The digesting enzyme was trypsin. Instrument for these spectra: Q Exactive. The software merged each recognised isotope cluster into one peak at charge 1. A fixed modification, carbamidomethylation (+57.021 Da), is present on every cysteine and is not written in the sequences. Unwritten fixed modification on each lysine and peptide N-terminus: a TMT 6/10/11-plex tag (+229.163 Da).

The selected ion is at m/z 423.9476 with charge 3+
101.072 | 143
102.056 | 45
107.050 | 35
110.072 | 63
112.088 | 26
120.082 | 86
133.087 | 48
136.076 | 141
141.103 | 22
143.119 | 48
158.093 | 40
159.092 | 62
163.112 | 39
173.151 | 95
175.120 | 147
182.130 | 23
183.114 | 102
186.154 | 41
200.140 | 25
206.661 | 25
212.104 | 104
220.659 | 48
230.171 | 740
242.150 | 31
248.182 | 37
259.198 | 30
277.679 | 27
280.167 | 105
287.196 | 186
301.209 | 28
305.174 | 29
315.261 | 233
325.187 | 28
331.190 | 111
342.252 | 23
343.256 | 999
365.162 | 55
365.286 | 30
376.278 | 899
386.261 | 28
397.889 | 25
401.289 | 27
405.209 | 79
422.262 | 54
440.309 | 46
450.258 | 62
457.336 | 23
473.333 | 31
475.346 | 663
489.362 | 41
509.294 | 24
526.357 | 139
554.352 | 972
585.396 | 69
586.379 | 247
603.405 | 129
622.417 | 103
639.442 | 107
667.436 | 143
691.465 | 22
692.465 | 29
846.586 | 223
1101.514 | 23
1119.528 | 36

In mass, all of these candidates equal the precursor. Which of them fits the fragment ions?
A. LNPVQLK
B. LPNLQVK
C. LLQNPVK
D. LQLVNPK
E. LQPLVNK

B fits best. Count of matched b and y ions: 4 for A, 7 for B, 3 for C, 3 for D and 2 for E.

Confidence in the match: 99%
Peak annotations: imm Q 101.07, int(PN) 212.10, whole tag 230.17, int(LQ) 242.15, a1 315.26, int(PNL) 325.19, b1 343.26, y1 376.28, b2 440.31, y2-H2O 457.34, y2 475.35, a3 526.36, b3 554.35, y3-H2O 585.40, y3-NH3 586.38, y3 603.41, a4 639.44, b4 667.44